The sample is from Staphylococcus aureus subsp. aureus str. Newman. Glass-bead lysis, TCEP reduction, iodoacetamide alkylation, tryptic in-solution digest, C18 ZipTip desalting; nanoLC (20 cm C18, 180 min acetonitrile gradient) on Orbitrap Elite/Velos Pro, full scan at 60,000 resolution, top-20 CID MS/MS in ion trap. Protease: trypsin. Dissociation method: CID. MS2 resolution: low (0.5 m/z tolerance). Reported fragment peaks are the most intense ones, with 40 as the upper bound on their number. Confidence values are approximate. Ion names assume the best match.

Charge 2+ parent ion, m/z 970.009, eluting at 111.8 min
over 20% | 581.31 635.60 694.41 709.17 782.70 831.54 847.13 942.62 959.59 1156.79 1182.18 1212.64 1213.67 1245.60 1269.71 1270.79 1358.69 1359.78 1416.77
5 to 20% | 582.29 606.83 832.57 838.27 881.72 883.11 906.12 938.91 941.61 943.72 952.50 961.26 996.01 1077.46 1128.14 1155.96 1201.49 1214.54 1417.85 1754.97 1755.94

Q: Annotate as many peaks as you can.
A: 581.31 y5, 1358.69 b12, 1212.64 y11, 1269.71 y12, 1359.78 b12 M+1, 709.17 y13^2, 782.70 y14^2, 847.13 y15^2, 1270.79 y12 M+1, 959.59 y8, 1213.67 y11 M+1, 831.54 y7, 694.41 y6, 635.60 y12^2, 1416.77 y13, 1245.60 b11, 606.83 y11^2, 582.29 y5 M+1, 1417.85 y13 M+1, 952.50 a9, 1755.94 b16 M+1, 941.61 y8-18, 1754.97 b16, 832.57 y7 M+1, 961.26 precursor-18^2

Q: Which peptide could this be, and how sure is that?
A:
- FVEFFGPGVQHLPLADR[Label:13C(6)15N(4)] (almost certain)

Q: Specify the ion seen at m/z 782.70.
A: The peak at m/z 782.70 comes from y14^2, that is, the last 14 residues (FFGPGVQHLPLADR), charge 2+.

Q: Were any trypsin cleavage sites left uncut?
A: No.

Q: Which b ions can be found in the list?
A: b11, b12 and b16.